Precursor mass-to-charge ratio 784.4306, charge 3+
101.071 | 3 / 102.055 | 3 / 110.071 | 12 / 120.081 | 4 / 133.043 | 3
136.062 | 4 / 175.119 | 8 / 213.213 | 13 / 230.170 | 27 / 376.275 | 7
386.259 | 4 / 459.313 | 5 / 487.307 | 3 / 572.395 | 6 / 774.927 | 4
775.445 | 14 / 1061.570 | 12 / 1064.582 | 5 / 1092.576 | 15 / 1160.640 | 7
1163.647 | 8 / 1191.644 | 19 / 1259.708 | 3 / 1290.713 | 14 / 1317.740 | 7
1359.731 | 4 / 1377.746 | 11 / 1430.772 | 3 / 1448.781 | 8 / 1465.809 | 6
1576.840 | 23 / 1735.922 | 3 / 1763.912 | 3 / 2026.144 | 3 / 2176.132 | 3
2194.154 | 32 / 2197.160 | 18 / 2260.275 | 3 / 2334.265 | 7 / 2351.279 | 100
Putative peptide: (+229.16)-SC(+57.02)EK(+229.16)EVVSAQPATFLAR - 90%
Molecular formula: C97[13C]8H173N25[15N]2O31S
Matched intensity: 67%
Bond coverage: 7 of 16
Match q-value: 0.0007
Source protein: Progranulin (GRN, P28799)
Residues: 494-510
Protein's organism: Homo sapiens
Residues whose order the peaks leave open: S1-E5, P11-A16
Ions assigned: 175.119 y1, 775.445 y7, 1061.570 y10, 1160.640 y11, 1259.708 y12, 1092.576 b5, 1191.644 b6, 1290.713 b7, 1377.746 b8, 1448.781 b9, 1576.840 b10, 1359.731 b8-18, 1430.772 b9-18, 1064.582 a5, 1163.647 a6, 2351.279 parent, 101.071 Q immonium, 102.055 E immonium, 120.081 F immonium, 133.043 C(cam) immonium, 230.170 cleaved tag

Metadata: Organism of origin: Homo sapiens. Sample conditions: material: esophageal biopsy; multiplexed: Barrett's esophagus, paired adjacent normal and non-Barrett's control biopsies. The peptides come from proteins digested with trypsin. Instrument for these spectra: Q Exactive HF-X. Note that fragments of known charge are reported as if singly charged.